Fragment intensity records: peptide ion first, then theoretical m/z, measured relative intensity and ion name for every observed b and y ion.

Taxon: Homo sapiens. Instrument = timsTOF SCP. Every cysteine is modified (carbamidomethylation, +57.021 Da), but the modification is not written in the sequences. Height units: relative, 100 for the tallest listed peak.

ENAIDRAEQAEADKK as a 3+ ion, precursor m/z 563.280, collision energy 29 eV
mz=590.314 int=100 = y5
mz=630.813 int=79 = y11++
mz=461.272 int=67 = y4
mz=779.895 int=66 = y14++
mz=514.244 int=63 = b9++
mz=244.093 int=62 = b2
mz=573.299 int=61 = y10++
mz=315.130 int=59 = b3
mz=390.235 int=57 = y3
mz=275.208 int=56 = y2
mz=722.873 int=54 = y13++
mz=687.355 int=50 = y12++
mz=331.179 int=49 = y6++
mz=771.363 int=49 = b14++
mz=1260.618 int=48 = y11
mz=614.284 int=47 = b11++
mz=661.352 int=47 = y6
mz=495.249 int=44 = y9++
mz=789.410 int=23 = y7

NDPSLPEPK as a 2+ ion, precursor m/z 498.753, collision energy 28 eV
mz=470.261 int=100 = y4
mz=244.166 int=63 = y2
mz=583.345 int=50 = y5
mz=624.299 int=49 = b6
mz=414.162 int=46 = b4
mz=767.430 int=44 = y7
mz=327.130 int=38 = b3
mz=670.377 int=34 = y6
mz=882.457 int=34 = y8

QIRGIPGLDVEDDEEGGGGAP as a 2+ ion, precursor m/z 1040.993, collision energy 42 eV
mz=398.251 int=100 = b3
mz=568.357 int=84 = b5
mz=1049.610 int=80 = b10
mz=455.272 int=70 = b4
mz=950.542 int=69 = b9
mz=673.279 int=59 = y8
mz=835.515 int=53 = b8
mz=415.194 int=10 = y6

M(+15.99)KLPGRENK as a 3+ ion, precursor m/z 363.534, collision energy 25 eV
mz=350.690 int=100 = y6++
mz=350.202 int=92 = b6++
mz=700.374 int=81 = y6
mz=603.321 int=77 = y5
mz=407.233 int=73 = y7++
mz=543.296 int=67 = b5
mz=390.198 int=61 = y3
mz=389.222 int=52 = b3
mz=471.745 int=49 = b8++
mz=813.458 int=47 = y7

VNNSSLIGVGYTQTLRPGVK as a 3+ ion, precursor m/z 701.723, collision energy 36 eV
mz=744.930 int=100 = y14++
mz=328.162 int=72 = b3
mz=688.388 int=69 = y13++
mz=400.255 int=62 = y4
mz=945.526 int=58 = y18++
mz=888.504 int=38 = y17++
mz=610.343 int=36 = y11++
mz=801.472 int=30 = y15++
mz=581.833 int=26 = y10++
mz=556.357 int=25 = y5
mz=999.595 int=25 = y9
mz=1205.616 int=25 = b12
mz=500.301 int=24 = y9++
mz=1219.679 int=24 = y11
mz=214.119 int=23 = b2
mz=415.194 int=21 = b4
mz=770.488 int=21 = y7
mz=898.547 int=16 = y8
mz=1002.547 int=16 = y19++
mz=615.310 int=15 = b6
mz=669.441 int=14 = y6
mz=659.878 int=13 = y12++
mz=1375.769 int=13 = y13
mz=884.484 int=13 = b9
mz=728.394 int=11 = b7
mz=844.988 int=11 = y16++
mz=785.415 int=11 = b8
mz=502.226 int=7 = b5
mz=1318.748 int=7 = y12
mz=1162.658 int=4 = y10

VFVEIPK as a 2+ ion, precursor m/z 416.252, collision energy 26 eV
mz=357.250 int=100 = y3
mz=475.255 int=92 = b4
mz=685.392 int=78 = b6
mz=486.292 int=77 = y4
mz=244.166 int=70 = y2
mz=585.361 int=66 = y5
mz=732.429 int=63 = y6

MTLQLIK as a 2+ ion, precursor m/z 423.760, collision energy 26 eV
mz=501.340 int=100 = y4
mz=715.471 int=100 = y6
mz=474.238 int=74 = b4
mz=614.424 int=67 = y5
mz=587.322 int=52 = b5
mz=373.281 int=49 = y3

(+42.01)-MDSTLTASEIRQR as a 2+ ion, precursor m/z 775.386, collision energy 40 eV
mz=376.117 int=100 = b3
mz=701.405 int=96 = y5
mz=477.165 int=75 = b4
mz=590.249 int=75 = b5
mz=859.474 int=66 = y7
mz=572.363 int=58 = y4
mz=691.297 int=54 = b6
mz=459.279 int=50 = y3
mz=1073.606 int=49 = y9
mz=788.437 int=49 = y6
mz=303.178 int=45 = y2
mz=960.522 int=30 = y8
mz=1375.652 int=25 = b12

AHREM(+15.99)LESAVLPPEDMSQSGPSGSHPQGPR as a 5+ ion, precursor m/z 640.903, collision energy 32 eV
mz=418.212 int=100 = y8++
mz=554.305 int=85 = y5
mz=538.765 int=83 = y11++
mz=627.319 int=82 = b11++
mz=570.777 int=71 = b10++
mz=835.417 int=71 = y8
mz=485.724 int=68 = b8++
mz=461.728 int=67 = y9++
mz=582.281 int=67 = y12++
mz=675.845 int=63 = b12++
mz=846.406 int=63 = b15++
mz=812.860 int=62 = y16++
mz=442.208 int=59 = b7++
mz=521.243 int=59 = b9++
mz=689.827 int=57 = y14++
mz=510.254 int=57 = y10++
mz=646.311 int=57 = y13++
mz=1076.523 int=55 = y11
mz=755.347 int=54 = y15++
mz=1163.555 int=54 = y12
mz=691.363 int=50 = y6
mz=925.908 int=46 = y18++
mz=457.252 int=44 = y4
mz=724.372 int=43 = b13++
mz=1140.547 int=38 = b10
mz=494.247 int=35 = b4
mz=1253.631 int=34 = b11
mz=922.449 int=30 = y9
mz=754.366 int=29 = b6
mz=1019.502 int=29 = y10
mz=1019.472 int=27 = b18++
mz=1041.478 int=25 = b9
mz=883.409 int=19 = b7
mz=974.434 int=15 = y19++
mz=389.701 int=5 = y7++